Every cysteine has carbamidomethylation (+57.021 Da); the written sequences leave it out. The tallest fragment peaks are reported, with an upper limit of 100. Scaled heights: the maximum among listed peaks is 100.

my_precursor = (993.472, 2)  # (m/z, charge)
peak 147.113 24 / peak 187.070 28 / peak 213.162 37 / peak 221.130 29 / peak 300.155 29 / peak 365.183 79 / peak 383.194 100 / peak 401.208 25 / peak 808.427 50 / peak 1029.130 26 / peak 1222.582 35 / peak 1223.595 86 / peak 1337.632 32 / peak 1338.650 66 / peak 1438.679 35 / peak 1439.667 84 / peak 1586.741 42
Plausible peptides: {"EGLTFTDGEEVTADNFIK": "fairly confident, 90%"}
Modified residues: none
Matched intensity: 44%
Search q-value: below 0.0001
Explained peaks: 147.11 is y1, 187.07 is b2, 300.16 is b3, 383.19 is b4-H2O, 401.21 is b4, 808.43 is y7, 1222.58 is y11, 1337.63 is y12, 1438.68 is y13

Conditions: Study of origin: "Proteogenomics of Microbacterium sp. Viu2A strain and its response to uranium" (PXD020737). In terms of species, the sample is from Microbacterium sp. Recorded for this sample: strain: Viu2A. Protease used: trypsin. Instrument for these spectra: Q Exactive HF.